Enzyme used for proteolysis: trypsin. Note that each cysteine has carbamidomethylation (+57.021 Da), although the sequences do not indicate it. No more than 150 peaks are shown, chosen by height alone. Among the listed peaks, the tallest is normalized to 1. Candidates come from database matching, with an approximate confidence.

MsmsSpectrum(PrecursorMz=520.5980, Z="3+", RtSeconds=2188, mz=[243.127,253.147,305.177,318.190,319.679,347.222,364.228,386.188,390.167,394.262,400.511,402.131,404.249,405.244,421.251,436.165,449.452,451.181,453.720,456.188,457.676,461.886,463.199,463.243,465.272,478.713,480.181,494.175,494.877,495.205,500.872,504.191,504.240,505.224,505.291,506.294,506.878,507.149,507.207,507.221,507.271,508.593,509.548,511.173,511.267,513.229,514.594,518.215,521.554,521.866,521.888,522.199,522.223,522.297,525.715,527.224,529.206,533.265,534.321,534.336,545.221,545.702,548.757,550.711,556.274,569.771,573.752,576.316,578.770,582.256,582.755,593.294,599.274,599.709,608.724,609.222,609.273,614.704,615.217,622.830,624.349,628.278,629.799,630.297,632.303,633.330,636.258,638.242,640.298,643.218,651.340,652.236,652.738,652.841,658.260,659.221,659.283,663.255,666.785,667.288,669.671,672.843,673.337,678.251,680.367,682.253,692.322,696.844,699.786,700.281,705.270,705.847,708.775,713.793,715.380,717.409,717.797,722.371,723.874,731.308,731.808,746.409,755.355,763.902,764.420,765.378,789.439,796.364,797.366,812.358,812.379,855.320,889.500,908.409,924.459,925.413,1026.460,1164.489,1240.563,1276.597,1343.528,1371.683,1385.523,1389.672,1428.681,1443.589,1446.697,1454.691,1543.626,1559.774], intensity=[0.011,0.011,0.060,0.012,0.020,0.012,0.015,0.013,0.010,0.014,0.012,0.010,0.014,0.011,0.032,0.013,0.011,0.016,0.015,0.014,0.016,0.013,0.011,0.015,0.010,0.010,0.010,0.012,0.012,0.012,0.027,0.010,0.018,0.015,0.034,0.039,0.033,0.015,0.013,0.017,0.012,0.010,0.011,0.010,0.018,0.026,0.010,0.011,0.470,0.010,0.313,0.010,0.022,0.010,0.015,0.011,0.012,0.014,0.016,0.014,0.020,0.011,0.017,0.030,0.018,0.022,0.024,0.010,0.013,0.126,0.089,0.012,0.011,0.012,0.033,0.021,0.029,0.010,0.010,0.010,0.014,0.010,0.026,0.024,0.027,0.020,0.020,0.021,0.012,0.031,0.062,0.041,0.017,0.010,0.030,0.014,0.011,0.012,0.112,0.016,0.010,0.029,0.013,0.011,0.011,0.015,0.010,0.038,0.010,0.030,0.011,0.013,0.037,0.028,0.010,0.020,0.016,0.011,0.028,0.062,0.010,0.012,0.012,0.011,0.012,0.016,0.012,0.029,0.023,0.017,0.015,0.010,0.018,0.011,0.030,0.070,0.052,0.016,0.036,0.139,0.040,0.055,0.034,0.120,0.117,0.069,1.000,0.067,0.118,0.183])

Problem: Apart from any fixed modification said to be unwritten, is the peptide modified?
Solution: No, there is none to report.

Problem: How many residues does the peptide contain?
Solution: 14 residues long.

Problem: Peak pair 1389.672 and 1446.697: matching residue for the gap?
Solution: Measured gap 57.025 versus residue mass 57.021: a match to glycine (G).

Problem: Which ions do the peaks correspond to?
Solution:
253.147,y5^2+
305.177,y3
318.190,b6^2+
390.167,y7-NH3^2+
404.249,y4
421.251,int GLLH
453.720,b8-H2O^2+
463.199,y8^2+
505.224,y9-NH3^2+
505.291,y5
514.594,parent-H2O^3+
534.336,b5
569.771,b10-H2O^2+
573.752,y10-NH3^2+
578.770,b10^2+
582.256,y10^2+
582.755,y10^2+ isotope
629.799,y11-H2O^2+
630.297,y11-H2O^2+ isotope
746.409,b7-H2O
764.420,b7
796.364,y7
797.366,y7 isotope
924.459,b8
925.413,y8
1026.460,y9
1276.597,y11
1371.683,y12-H2O
1389.672,y12
1428.681,y13-H2O
1446.697,y13
1559.774,parent

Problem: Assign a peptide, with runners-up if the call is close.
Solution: LGLLHTECMTVTGK, probability 99%

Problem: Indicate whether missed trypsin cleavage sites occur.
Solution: No missed sites.

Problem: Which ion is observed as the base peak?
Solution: Assignment for m/z 1446.697: y13, i.e. the last 13 residues (GLLHTECMTVTGK), charge 1+.

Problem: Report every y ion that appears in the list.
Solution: y3, y4, y5, y7, y8, y9, y10, y11, y12 and y13.